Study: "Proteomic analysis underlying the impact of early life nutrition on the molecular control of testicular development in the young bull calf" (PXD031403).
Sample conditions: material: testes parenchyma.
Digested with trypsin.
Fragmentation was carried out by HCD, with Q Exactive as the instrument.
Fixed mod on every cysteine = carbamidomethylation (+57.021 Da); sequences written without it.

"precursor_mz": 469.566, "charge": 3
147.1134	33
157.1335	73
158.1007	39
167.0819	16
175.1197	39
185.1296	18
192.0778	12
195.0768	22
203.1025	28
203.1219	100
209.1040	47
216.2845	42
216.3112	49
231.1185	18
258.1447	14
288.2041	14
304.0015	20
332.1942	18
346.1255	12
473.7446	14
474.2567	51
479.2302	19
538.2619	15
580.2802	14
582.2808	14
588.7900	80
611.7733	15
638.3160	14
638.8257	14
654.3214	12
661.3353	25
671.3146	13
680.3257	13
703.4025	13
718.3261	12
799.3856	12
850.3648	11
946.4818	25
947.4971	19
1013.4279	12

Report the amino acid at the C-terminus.
K (lysine).

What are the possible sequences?
MVTEDQTKPTEK [0.99]

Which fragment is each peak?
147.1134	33 y1
157.1335	73 unknown
158.1007	39 unknown
167.0819	16 unknown
175.1197	39 unknown
185.1296	18 unknown
192.0778	12 unknown
195.0768	22 unknown
203.1025	28 unknown
203.1219	100 a2
209.1040	47 unknown
216.2845	42 unknown
216.3112	49 unknown
231.1185	18 b2
258.1447	14 y2-H2O
288.2041	14 unknown
304.0015	20 unknown
332.1942	18 unknown
346.1255	12 internal-TED
473.7446	14 y8^2
474.2567	51 y4
479.2302	19 unknown
538.2619	15 y9^2
580.2802	14 y10-NH3^2
582.2808	14 unknown
588.7900	80 y10^2
611.7733	15 unknown
638.3160	14 y11^2
638.8257	14 unknown
654.3214	12 unknown
661.3353	25 unknown
671.3146	13 unknown
680.3257	13 unknown
703.4025	13 y6
718.3261	12 unknown
799.3856	12 unknown
850.3648	11 unknown
946.4818	25 y8
947.4971	19 unknown
1013.4279	12 unknown